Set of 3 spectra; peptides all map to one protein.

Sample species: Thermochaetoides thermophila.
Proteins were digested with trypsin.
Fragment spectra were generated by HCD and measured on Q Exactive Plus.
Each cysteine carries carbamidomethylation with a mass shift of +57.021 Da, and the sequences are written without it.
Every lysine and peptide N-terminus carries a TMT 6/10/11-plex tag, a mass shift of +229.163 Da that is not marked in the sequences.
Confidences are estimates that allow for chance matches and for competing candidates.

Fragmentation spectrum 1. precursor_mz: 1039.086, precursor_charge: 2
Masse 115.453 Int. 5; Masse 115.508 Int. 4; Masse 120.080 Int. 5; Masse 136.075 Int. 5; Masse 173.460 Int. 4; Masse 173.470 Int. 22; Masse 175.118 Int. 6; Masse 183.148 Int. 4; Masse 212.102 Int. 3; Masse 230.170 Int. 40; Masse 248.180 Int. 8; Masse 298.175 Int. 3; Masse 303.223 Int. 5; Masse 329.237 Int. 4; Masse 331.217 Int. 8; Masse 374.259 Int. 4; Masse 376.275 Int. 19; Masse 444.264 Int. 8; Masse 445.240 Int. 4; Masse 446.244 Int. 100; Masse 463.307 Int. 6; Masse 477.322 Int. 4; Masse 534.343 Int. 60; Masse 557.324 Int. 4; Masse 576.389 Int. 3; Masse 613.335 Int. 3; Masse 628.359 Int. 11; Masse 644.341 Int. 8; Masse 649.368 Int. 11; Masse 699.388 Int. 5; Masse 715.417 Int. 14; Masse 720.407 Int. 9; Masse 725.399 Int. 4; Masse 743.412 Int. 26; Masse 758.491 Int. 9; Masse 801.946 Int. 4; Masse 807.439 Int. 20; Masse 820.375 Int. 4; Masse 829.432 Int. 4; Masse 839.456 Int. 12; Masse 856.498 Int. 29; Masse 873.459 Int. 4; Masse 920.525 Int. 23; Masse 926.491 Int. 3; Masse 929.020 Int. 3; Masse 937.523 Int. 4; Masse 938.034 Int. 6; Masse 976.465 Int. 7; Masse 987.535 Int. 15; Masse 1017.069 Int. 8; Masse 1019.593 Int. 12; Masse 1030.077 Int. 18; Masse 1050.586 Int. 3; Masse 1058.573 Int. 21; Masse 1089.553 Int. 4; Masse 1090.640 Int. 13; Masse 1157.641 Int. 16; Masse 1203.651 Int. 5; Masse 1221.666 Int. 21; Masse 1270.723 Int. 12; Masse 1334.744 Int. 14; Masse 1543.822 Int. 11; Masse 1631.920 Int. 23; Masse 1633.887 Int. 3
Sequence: TDPTVIMAVISADGTK
Probability: 0.99
Annotation: {"b2": 446.244, "y3": 534.343, "whole tag": 230.170, "b6": 856.498, "b5": 743.412, "y7": 920.525, "y14": 1631.920, "b8": 1058.573, "y10": 1221.666, "y6": 807.439, "y1": 376.275, "precursor-18^2+": 1030.077, "b9": 1157.641, "b7": 987.535, "y11": 1334.744, "a5": 715.417, "b10": 1270.723, "y8": 1019.593, "b13": 1543.822, "y4": 649.368, "y5": 720.407, "b1": 331.217, "b4": 644.341, "y10-18": 1203.651, "a1": 303.223, "b5-18": 725.399, "y2": 477.322, "int(PTV)": 298.175, "int(PTVIMA)": 613.335}

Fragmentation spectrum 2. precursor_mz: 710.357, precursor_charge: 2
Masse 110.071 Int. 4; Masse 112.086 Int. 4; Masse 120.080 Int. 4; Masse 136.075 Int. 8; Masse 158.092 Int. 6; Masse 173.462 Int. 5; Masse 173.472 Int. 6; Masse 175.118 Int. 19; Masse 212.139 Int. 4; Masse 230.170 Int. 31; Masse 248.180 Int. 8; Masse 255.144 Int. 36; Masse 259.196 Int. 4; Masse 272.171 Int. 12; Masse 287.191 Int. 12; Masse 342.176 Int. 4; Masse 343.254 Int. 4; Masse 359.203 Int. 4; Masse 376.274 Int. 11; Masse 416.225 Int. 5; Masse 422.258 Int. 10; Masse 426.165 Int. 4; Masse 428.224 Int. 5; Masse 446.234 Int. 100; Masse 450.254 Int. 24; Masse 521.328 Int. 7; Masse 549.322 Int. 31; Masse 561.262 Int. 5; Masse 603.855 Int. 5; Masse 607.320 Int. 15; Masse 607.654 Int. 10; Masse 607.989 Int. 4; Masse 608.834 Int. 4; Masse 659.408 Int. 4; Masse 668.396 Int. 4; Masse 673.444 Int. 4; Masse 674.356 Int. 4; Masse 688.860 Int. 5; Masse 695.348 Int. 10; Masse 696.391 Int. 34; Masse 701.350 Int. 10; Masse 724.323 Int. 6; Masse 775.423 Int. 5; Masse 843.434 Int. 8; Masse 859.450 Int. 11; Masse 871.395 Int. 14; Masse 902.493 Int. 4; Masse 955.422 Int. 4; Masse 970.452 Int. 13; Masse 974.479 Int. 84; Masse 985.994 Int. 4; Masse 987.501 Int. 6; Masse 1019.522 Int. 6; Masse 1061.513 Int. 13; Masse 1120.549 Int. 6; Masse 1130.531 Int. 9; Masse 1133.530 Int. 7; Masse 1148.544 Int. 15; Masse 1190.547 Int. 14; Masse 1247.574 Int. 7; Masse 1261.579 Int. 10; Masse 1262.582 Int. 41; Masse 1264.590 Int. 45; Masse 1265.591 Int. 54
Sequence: GYVFYDSSPR
Probability: 0.99
Annotation: {"y4": 446.234, "b6": 974.479, "y2-17": 255.144, "b4": 696.391, "whole tag": 230.170, "b3": 549.322, "b2": 450.254, "y1": 175.118, "b8": 1148.544, "y7": 871.395, "b7": 1061.513, "y8": 970.452, "y2": 272.171, "b1": 287.191, "b5": 859.450, "precursor-18^2+": 701.350, "a2": 422.258, "b8-18": 1130.531, "immonium Y": 136.075, "a3": 521.328, "y9": 1133.530, "y6": 724.323, "a8": 1120.549, "y1-17": 158.092, "y5": 561.262, "y4-18": 428.224, "a4": 668.396, "y3-17": 342.176, "int(FYD)": 426.165, "immonium F": 120.080, "immonium R-17": 112.086, "y3": 359.203, "a1": 259.196}

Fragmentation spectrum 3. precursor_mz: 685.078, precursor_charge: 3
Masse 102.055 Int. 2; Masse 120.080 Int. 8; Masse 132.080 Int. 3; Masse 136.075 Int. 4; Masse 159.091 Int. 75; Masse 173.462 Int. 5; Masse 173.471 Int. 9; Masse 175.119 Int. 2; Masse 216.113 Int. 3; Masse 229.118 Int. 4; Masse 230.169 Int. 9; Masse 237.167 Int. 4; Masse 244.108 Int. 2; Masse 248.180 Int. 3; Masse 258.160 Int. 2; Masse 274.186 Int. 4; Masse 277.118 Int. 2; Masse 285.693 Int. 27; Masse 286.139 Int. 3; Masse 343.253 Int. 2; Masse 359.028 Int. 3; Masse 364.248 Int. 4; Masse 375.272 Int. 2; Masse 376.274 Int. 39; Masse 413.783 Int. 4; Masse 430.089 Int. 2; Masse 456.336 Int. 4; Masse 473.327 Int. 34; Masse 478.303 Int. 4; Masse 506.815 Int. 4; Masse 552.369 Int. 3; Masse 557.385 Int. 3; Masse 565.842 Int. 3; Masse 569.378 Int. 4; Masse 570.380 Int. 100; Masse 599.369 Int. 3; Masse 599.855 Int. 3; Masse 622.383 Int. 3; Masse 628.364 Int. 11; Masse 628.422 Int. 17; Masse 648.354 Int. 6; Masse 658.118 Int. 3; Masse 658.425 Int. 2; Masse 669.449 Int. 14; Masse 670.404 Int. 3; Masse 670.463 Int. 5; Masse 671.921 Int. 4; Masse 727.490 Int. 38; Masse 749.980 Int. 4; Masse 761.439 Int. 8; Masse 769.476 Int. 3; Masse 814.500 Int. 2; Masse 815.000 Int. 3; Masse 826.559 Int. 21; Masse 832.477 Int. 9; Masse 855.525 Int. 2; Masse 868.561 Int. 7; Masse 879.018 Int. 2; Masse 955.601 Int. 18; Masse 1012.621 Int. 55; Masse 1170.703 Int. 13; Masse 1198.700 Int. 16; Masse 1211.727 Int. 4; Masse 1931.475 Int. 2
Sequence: LITAVVEGWWVPPK
Probability: 0.99
Annotation: {"y3": 570.380, "immonium W": 159.091, "b8": 1012.621, "y1": 376.274, "b5": 727.490, "y2": 473.327, "y3^2+": 285.693, "b6": 826.559, "b7": 955.601, "b4": 628.422, "b9": 1198.700, "y4": 669.449, "a9": 1170.703, "whole tag": 230.169, "y2^2+": 237.167, "b2": 456.336, "int(VE)": 229.118, "b3": 557.385, "y3-18": 552.369, "int(VEG)": 286.139, "int(GW-28)": 216.113, "b1": 343.253, "int(GW)": 244.108, "y5": 855.525, "immonium E": 102.055}

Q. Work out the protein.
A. NAD(+) diphosphatase (CTHT_0023570, G0S500, Chaetomium thermophilum).

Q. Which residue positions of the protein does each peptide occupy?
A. GYVFYDSSPR (170-179), TDPTVIMAVISADGTK (255-270), LITAVVEGWWVPPK (400-413).

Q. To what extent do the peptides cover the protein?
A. The protein has 414 residues and they cover 40 of them (10%).